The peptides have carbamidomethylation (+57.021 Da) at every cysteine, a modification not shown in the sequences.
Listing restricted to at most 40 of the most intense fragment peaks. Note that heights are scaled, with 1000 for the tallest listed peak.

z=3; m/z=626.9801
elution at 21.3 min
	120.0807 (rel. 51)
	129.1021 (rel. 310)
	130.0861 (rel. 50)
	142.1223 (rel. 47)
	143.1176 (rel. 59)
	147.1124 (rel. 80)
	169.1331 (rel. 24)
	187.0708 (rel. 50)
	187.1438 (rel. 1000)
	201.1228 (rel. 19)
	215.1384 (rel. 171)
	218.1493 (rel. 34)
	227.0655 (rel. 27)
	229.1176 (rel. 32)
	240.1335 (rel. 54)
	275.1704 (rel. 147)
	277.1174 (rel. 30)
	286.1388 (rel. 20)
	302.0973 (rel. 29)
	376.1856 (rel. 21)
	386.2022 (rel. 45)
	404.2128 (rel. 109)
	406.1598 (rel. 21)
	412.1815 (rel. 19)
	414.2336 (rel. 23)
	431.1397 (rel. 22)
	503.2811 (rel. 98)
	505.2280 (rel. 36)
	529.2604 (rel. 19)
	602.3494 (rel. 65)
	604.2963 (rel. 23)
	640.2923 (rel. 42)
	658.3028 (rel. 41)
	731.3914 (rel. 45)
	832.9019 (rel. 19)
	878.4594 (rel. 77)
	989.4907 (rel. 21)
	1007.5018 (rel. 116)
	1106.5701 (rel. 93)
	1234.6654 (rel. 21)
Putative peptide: TLEDGEKVEFEVVEGAK
Estimated confidence: firm
Close rivals: none in contention
Elemental formula: C82H131N19O31; Precursor error: -3.9 ppm; Intensity explained: 89%; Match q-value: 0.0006
Peak identities:
120.0807 → imm F
129.1021 → y1-H2O
130.0861 → y1-NH3
147.1124 → y1
187.0708 → internal GE
187.1438 → a2
201.1228 → y2-NH3
215.1384 → b2
218.1493 → y2
229.1176 → internal VE
275.1704 → y3
277.1174 → internal EF
286.1388 → internal VEG
302.0973 → internal EDG
376.1856 → internal VEF
386.2022 → y4-H2O
404.2128 → y4
406.1598 → internal EFE
414.2336 → internal GEKV
431.1397 → internal EDGE
503.2811 → y5
505.2280 → internal VEFE
602.3494 → y6
731.3914 → y7
832.9019 → y15^2
878.4594 → y8
989.4907 → y9-H2O
1007.5018 → y9
1106.5701 → y10
1234.6654 → y11

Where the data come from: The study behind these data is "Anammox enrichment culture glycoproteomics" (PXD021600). The study covers Candidatus Kuenenia stuttgartensis and Candidatus Brocadia sapporoensis. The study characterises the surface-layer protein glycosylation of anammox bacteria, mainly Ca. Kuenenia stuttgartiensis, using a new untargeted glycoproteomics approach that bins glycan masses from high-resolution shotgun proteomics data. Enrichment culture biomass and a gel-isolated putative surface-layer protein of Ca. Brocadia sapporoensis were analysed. Sample conditions: material: enrichment culture biomass. The digestion used trypsin. The spectra come from Q Exactive, and fragmentation was by HCD.